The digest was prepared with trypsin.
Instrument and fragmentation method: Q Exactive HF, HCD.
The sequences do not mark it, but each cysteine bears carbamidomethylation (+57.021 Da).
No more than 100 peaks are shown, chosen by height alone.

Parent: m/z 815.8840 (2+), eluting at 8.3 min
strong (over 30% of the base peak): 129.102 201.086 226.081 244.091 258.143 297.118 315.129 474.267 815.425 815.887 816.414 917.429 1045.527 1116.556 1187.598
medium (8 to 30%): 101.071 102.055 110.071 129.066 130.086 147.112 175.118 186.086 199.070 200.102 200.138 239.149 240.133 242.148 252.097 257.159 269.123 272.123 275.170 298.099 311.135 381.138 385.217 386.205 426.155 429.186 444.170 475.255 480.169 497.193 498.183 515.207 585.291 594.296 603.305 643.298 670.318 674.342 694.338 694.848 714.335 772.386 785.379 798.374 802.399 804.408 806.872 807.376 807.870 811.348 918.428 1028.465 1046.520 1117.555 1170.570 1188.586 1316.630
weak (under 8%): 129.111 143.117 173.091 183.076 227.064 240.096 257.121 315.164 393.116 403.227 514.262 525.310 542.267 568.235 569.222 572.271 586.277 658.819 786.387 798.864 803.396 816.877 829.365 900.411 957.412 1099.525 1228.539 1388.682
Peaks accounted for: y1 (147.112); y2 (275.170); y3 (403.227); y4 (474.267); y5 (603.305); y6 (674.342); y7 (802.399); y8 (917.429); y9 (1045.527); y10 (1116.556); y11 (1187.598); y11 2+ (594.296); y12 (1316.630); y12 2+ (658.819); y13 2+ (694.338); b2 (244.091); b3 (315.129); b4 (444.170); b5 (515.207); b7 (714.335); b8 (829.365); b9 (957.412); b10 (1028.465); b12 (1228.539); y1-H2O (129.102); y1-NH3 (130.086); y2-H2O (257.159); y2-NH3 (258.143); y3-H2O (385.217); y3-NH3 (386.205); y5-H2O (585.291); y5-NH3 (586.277); y7-NH3 (785.379); y8-NH3 (900.411); y9-H2O 2+ (514.262); y10-NH3 (1099.525); y11-NH3 (1170.570); b2-H2O (226.081); b2-NH3 (227.064); b3-H2O (297.118); b3-NH3 (298.099); b4-H2O (426.155); b5-H2O (497.193); b5-NH3 (498.183); b6-H2O (568.235); b6-NH3 (569.222); b8-H2O (811.348); a1 (102.055); precursor-H2O 2+ (806.872); precursor-NH3 2+ (807.376); precursor 2+ (815.887); internal AE-CO (173.091); internal AE-H2O (183.076); internal NA (186.086); internal QA (200.102); internal AK (200.138); internal AE (201.086); internal QQ (257.121); internal AEA (272.123); internal AKD (315.164); imm(Q) (101.071); y7-NH3 13C (786.387); y7 13C (803.396); y8 13C (918.428); y10 13C (1117.555)
Possible identities:
1. ENAEAAKDQAEAQQK	99%
Modified residues: none
Formula: C65H107N21O28
Neutral mass: 1629.753 Da
Order taken from the database: E1-N2